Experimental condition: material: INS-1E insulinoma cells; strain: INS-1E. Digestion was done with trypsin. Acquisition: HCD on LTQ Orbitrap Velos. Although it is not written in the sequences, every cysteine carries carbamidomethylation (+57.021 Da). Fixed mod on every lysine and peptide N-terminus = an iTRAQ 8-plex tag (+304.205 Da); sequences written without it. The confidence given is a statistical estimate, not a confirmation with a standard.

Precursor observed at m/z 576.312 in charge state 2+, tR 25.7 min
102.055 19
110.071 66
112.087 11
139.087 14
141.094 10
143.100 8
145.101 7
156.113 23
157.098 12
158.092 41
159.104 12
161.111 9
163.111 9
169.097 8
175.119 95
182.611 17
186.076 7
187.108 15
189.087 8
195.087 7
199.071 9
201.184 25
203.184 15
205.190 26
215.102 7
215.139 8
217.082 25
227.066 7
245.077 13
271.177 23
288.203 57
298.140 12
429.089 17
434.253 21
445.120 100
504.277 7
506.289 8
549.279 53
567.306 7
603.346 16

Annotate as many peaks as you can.
y1 175.119, y2 288.203, y4 504.277, y5 603.346, b1 434.253, b2 549.279, y1-NH3 158.092, y2-NH3 271.177, prec-H2O 2+ 567.306, immonium E 102.055, immonium R-NH3 112.087

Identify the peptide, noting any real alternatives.
  EDVSELR (confidence 99%)

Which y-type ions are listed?
y1, y2, y4 and y5.

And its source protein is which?
Mediator of RNA polymerase II transcription subunit 28 (Med28, P68943, Rattus norvegicus), residues 113 to 119.

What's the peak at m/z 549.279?
The annotation at m/z 549.279 is b2, which stands for the first 2 residues (ED), charge 1+.

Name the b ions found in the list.
b1 and b2.